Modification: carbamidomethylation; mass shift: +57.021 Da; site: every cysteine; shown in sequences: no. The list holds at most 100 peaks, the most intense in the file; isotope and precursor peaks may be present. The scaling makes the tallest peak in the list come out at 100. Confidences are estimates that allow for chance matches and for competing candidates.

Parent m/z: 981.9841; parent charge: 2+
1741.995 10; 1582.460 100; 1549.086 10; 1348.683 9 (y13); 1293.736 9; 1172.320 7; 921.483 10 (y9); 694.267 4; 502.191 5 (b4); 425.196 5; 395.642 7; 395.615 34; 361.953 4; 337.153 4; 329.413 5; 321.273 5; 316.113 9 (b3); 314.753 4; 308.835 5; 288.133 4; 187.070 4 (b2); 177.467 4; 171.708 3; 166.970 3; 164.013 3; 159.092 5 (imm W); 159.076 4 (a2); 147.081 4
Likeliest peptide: DAEWLNEALSASTVDLTK
Confidence in the match: 90%
Other contenders: none in contention
Elemental formula: C85H135N21O32
Calculated monoisotopic mass: 1961.9582 Da
Precursor error: -2.3 ppm
Bonds covered: 5 of 17
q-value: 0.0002

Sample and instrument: Sample: Schistosoma mansoni. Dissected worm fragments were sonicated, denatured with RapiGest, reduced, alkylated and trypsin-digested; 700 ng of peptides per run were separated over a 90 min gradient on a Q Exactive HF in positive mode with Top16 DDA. Protease for the digest: trypsin. Acquired on Q Exactive HF.